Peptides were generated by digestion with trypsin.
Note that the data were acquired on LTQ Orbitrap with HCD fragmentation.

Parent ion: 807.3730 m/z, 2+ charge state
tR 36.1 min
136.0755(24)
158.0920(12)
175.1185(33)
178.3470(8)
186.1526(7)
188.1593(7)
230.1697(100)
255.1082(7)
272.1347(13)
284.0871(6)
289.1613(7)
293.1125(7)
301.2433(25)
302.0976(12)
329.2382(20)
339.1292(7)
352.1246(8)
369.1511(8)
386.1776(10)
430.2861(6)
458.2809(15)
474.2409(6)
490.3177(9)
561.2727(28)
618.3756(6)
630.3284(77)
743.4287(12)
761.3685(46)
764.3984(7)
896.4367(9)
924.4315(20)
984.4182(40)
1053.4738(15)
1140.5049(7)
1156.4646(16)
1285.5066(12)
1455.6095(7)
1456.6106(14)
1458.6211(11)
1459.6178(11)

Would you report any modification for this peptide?
Yes, it has a TMT 6/10/11-plex tag on the N-terminus.

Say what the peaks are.
| m/z | ion |
|---|---|
| 136.0755 | Imm-Y |
| 158.0920 | y1-NH3 |
| 175.1185 | y1 |
| 230.1697 | tag ion |
| 272.1347 | y2-NH3 |
| 284.0871 | int. EGD-H2O |
| 289.1613 | y2 |
| 293.1125 | int. YE |
| 301.2433 | a1 |
| 302.0976 | int. EGD |
| 329.2382 | b1 |
| 386.1776 | y3-NH3 |
| 430.2861 | a2 |
| 458.2809 | b2 |
| 474.2409 | y4 |
| 561.2727 | y5 |
| 630.3284 | b4 |
| 761.3685 | b5 |
| 896.4367 | a6 |
| 924.4315 | b6 |
| 984.4182 | y8 |
| 1053.4738 | b7 |
| 1140.5049 | b8 |
| 1156.4646 | y10 |
| 1285.5066 | y11 |

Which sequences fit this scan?
(tmt)-VEGDMYESANNR
Assignment confidence: 99%

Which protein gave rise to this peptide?
Histone acetyltransferase p300 (EP300, Q09472, Homo sapiens), residues 615 to 626 (shared; other genes: 1).

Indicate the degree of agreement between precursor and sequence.
The error is -2.5 ppm, given a calculated m/z of 807.3750.